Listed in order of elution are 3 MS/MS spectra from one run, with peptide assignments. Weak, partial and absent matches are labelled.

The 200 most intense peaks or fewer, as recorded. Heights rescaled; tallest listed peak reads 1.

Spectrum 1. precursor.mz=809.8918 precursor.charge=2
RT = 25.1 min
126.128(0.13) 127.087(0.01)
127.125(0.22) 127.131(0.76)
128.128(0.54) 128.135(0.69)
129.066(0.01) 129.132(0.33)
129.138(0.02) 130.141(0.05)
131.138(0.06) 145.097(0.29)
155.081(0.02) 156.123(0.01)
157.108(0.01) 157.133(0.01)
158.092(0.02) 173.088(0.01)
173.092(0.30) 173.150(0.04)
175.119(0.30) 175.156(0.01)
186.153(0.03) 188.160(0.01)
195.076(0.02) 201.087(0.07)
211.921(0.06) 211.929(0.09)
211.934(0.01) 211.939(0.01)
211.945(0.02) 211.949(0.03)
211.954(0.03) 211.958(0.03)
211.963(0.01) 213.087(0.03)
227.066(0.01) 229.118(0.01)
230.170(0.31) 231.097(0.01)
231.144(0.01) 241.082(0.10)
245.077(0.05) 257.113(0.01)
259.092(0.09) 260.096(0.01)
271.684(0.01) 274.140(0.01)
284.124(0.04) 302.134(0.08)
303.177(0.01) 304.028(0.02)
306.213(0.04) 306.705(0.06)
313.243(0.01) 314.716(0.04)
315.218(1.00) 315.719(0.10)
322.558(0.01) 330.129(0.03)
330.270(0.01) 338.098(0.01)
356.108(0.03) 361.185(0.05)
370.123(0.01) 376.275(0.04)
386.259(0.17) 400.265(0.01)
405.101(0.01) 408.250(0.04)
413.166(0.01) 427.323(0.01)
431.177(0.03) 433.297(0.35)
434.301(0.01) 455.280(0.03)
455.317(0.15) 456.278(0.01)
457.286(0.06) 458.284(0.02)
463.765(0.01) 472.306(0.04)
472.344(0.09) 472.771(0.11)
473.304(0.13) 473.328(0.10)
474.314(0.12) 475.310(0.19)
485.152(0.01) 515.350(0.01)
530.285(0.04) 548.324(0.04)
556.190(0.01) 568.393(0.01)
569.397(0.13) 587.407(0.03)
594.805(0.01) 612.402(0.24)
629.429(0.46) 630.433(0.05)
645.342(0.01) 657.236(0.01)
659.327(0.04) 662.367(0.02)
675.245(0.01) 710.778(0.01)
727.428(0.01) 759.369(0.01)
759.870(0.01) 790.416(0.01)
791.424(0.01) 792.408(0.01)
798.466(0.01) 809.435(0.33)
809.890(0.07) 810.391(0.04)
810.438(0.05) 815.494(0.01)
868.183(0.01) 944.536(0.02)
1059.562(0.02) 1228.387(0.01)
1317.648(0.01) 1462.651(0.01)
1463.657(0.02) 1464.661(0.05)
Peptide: TAEEEDEADPK(+229.16)R
Estimated confidence: 0.99
PTMs: a TMT 6/10/11-plex tag on K11
Protein: Parathymosin (Ptms, Q9D0J8)
Taxon: Mus musculus
Precursor neutral mass: 1617.769 Da
Ions assigned: tag reporter at 126.128, tag reporter at 127.125, tag reporter at 127.131, tag reporter at 128.128, tag reporter at 128.135, tag reporter at 129.132, tag reporter at 129.138, tag reporter at 130.141, tag reporter at 131.138, a2 at 145.097, b2-H2O at 155.081, y1-H2O at 157.108, y1-NH3 at 158.092, b2 at 173.092, y1 at 175.119, intact tag at 230.170, a3 at 274.140, b3-H2O at 284.124, b3 at 302.134, internal AEE at 330.129, b4-H2O at 413.166, b4 at 431.177, y6-H2O²⁺ at 463.765, y6²⁺ at 472.771, y2-NH3 at 515.350, y7²⁺ at 530.285, y8²⁺ at 594.805, y3-NH3 at 612.402, y3 at 629.429, y3 iso1 at 630.433, b6-H2O at 657.236, y9²⁺ at 659.327, b6 at 675.245, y4-NH3 at 727.428, y11²⁺ at 759.369, y11²⁺ iso1 at 759.870, y5-NH3 at 798.466, parent²⁺ at 809.890, parent²⁺ iso1 at 810.391, y5 at 815.494, y6 at 944.536, y7 at 1059.562, y9 at 1317.648

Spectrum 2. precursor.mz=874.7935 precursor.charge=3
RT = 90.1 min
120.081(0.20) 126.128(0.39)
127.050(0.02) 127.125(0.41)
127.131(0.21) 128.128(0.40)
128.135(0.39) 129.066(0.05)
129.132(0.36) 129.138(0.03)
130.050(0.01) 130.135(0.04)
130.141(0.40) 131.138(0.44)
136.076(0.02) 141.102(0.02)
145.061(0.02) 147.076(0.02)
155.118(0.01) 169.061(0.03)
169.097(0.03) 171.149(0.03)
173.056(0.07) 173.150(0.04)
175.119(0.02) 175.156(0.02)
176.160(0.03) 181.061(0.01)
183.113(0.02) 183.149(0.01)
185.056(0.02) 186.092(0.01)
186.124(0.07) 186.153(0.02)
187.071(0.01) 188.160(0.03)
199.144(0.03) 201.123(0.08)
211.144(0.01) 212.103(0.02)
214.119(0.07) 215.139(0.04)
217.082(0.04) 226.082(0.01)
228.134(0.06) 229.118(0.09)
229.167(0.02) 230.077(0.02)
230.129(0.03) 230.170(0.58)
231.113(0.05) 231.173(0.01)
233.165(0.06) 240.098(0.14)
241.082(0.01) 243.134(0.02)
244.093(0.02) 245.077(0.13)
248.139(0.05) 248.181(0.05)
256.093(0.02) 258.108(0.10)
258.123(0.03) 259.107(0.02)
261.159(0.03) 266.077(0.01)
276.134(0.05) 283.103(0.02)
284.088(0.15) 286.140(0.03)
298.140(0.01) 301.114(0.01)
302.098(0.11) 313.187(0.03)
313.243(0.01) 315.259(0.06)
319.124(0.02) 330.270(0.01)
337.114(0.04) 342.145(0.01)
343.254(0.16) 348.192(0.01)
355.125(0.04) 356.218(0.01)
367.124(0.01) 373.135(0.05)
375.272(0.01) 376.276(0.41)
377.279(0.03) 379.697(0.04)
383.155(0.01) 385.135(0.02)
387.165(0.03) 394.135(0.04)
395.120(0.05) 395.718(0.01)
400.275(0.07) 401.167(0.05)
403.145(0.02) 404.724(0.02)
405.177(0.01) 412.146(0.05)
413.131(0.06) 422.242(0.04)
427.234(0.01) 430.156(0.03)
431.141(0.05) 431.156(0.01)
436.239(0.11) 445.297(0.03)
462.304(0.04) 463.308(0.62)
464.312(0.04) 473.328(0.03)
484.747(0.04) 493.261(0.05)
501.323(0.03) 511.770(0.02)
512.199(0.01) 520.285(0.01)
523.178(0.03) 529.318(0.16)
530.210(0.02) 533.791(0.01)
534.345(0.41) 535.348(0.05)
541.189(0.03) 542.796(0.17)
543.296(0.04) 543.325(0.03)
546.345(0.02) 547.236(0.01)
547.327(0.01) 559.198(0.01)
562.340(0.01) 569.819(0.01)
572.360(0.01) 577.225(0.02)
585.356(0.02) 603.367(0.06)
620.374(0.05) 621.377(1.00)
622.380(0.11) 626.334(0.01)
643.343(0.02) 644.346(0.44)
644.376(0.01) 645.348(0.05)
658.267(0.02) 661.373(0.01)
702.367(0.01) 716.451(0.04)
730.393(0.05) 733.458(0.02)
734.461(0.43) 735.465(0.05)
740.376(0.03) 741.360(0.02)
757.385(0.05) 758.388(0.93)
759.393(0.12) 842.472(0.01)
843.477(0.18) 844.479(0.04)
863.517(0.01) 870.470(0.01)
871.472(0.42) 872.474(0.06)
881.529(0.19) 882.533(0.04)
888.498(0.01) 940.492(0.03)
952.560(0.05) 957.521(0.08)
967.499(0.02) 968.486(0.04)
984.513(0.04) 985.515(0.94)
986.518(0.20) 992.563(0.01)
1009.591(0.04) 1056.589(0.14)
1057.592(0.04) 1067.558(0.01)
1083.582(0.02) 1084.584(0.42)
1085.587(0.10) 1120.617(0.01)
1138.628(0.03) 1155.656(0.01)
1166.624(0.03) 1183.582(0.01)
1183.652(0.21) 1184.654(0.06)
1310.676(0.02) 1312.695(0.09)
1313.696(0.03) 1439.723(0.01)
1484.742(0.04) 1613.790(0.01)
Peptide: (+229.16)-LGEDNINVVEGN(+0.98)EQFISASK(+229.16)
Estimated confidence: 0.98
PTMs: a TMT 6/10/11-plex tag on the N-terminus, deamidation on N12 and a TMT 6/10/11-plex tag on K20
Protein: Serine protease 1 (PRSS1, P00760)
Taxon: Bos taurus
Precursor neutral mass: 2621.359 Da
Ions assigned: F immonium at 120.081, tag reporter at 126.128, tag reporter at 127.125, tag reporter at 127.131, tag reporter at 128.128, tag reporter at 128.135, tag reporter at 129.132, tag reporter at 129.138, tag reporter at 130.135, tag reporter at 130.141, tag reporter at 131.138, internal GN(+0.98)-CO at 145.061, internal GE-H2O at 169.061, internal VV-CO at 171.149, internal GN(+0.98) at 173.056, internal IS-H2O at 183.113, internal NV-CO at 186.124, internal GE at 187.071, internal VV at 199.144, internal IS at 201.123, internal NV at 214.119, internal ED-CO at 217.082, internal NI at 228.134, internal VE at 229.118, internal DN at 230.077, intact tag at 230.170, intact tag iso1 at 231.173, internal FI-CO at 233.165, internal EQ-H2O at 240.098, internal ED at 245.077, internal QF-CO at 248.139, internal EQ at 258.108, internal FI at 261.159, internal QF at 276.134, internal GED-H2O at 284.088, internal VEG at 286.140, internal GED at 302.098, internal NVV at 313.187, a1 at 315.259, b1 at 343.254, internal FIS at 348.192, internal N(+0.98)EQ-H2O at 355.125, internal N(+0.98)EQ at 373.135, y1 at 376.276, y1 iso1 at 377.279, internal EQF-H2O at 387.165, b2 at 400.275, internal VEGN(+0.98) at 401.167, internal EQF at 405.177, internal GN(+0.98)EQ at 430.156, internal EGN(+0.98)E at 431.141, internal GN(+0.98)EQ iso1 at 431.156, y2-H2O at 445.297, y2 at 463.308, y2 iso1 at 464.312, a3 at 501.323, b3 at 529.318, y3 at 534.345, y3 iso1 at 535.348, y8²⁺ at 569.819, y4-H2O at 603.367, y4 at 621.377, y4 iso1 at 622.380, b4-H2O at 626.334, b4 at 644.346, b4 iso1 at 645.348, y5-H2O at 716.451, a5 at 730.393, y5 at 734.461, y5 iso1 at 735.465, b5-H2O at 740.376, b5-NH3 at 741.360, b5 at 758.388, b5 iso1 at 759.393, a6 at 843.477, a6 iso1 at 844.479, y6-H2O at 863.517, b6 at 871.472, b6 iso1 at 872.474, y6 at 881.529, y6 iso1 at 882.533, a7 at 957.521, b7-H2O at 967.499, b7-NH3 at 968.486, b7 at 985.515, b7 iso1 at 986.518, y7-NH3 at 992.563, y7 at 1009.591, a8 at 1056.589, a8 iso1 at 1057.592, b8-NH3 at 1067.558, b8 at 1084.584, b8 iso1 at 1085.587, y8-H2O at 1120.617, y8 at 1138.628, a9 at 1155.656, b9-NH3 at 1166.624, b9 at 1183.652, b9 iso1 at 1184.654, y10 at 1310.676, b10 at 1312.695, b10 iso1 at 1313.696, y11 at 1439.723, b12 at 1484.742, b13 at 1613.790

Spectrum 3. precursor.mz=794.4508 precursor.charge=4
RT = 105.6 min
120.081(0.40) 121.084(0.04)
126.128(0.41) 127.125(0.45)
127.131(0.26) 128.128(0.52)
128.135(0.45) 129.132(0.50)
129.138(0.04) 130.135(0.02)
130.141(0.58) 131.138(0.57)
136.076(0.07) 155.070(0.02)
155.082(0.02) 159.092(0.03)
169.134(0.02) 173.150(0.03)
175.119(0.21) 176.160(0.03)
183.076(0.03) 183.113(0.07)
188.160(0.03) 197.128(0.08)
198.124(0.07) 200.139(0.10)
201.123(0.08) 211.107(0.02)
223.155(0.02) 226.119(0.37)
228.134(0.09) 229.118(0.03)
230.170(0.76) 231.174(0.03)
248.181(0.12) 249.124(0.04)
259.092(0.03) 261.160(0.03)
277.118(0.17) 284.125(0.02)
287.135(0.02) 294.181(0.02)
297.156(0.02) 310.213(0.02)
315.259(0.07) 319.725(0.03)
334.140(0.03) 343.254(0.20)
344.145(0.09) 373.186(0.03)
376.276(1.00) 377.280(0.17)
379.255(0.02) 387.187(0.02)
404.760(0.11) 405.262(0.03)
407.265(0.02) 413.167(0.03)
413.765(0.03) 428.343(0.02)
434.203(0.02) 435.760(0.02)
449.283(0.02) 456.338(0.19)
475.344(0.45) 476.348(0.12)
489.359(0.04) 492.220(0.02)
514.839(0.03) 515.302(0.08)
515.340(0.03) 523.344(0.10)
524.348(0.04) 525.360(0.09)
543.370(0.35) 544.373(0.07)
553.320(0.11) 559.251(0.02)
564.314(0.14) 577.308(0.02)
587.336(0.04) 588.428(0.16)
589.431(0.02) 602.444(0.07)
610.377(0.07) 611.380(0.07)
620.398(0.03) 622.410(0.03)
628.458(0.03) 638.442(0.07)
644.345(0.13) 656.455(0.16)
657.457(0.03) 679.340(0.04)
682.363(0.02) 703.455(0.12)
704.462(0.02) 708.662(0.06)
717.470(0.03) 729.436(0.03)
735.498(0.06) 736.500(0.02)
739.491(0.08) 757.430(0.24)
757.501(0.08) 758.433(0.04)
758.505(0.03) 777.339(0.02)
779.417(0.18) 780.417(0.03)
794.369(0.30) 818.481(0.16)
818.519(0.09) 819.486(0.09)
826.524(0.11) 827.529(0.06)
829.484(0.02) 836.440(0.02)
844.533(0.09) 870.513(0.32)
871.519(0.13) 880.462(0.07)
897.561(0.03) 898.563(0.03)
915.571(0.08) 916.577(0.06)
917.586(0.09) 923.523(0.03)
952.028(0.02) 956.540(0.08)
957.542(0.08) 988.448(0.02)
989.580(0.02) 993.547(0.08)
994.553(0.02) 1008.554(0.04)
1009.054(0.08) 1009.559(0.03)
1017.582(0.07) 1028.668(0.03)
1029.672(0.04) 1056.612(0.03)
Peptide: (+229.16)-LISLTSALDDN(+0.98)K(+229.16)DGNINIDDLVK(+229.16)
Estimated confidence: 0.50
Could also be: (+229.16)-LISLTSALDDNK(+229.16)DGNINIDDLVK(+229.16) at M+1 (0.30); (+229.16)-LISLTSALDDNK(+229.16)DGNIN(+0.98)IDDLVK(+229.16) (0.05); (+229.16)-LISLTSALDDNK(+229.16)DGN(+0.98)INIDDLVK(+229.16) (0.05)
Protein: Mitochondrial proton/calcium exchanger protein (Letm1, Q9Z2I0)
Taxon: Mus musculus
Precursor neutral mass: 3173.774 Da
Ions assigned under the best match: tag reporter at 126.128, tag reporter at 127.125, tag reporter at 127.131, tag reporter at 128.128, tag reporter at 128.135, tag reporter at 129.132, tag reporter at 129.138, tag reporter at 130.135, tag reporter at 130.141, tag reporter at 131.138, intact tag at 230.170, intact tag iso1 at 231.174, a1 at 315.259, b1 at 343.254, internal LDD at 344.145, y1 at 376.276, y1 iso1 at 377.280, internal SALD at 387.187, a2 at 428.343, b2 at 456.338, y2 at 475.344, y2 iso1 at 476.348, b3-H2O at 525.360, b3 at 543.370, b3 iso1 at 544.373, y3 at 588.428, y3 iso1 at 589.431, a4 at 628.458, b4-H2O at 638.442, b4 at 656.455, b4 iso1 at 657.457, y4 at 703.455, y4 iso1 at 704.462, b5-H2O at 739.491, b5 at 757.501, b5 iso1 at 758.505, y5 at 818.481, y5 iso1 at 819.486, b6-H2O at 826.524, b6-H2O iso1 at 827.529, b6 at 844.533, b7-H2O at 897.561, b7-H2O iso1 at 898.563, b7 at 915.571, b7 iso1 at 916.577, b13²⁺ at 923.523, b14²⁺ at 952.028, b15²⁺ at 1009.054, b15²⁺ iso1 at 1009.559

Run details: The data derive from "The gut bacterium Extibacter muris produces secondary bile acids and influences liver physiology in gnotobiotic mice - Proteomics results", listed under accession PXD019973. Species of origin: Mus musculus. Mice were colonized from birth with the minimal microbiota Oligo-MM with or without Extibacter muris and fed a low-fat or high-fat diet for eight weeks. Liver proteomes were measured by TMT-labelled untargeted proteomics to assess the effect of E. muris colonization. Recorded for this sample: material: liver. Proteins were cut into peptides with trypsin. The measurements were made on Q Exactive HF.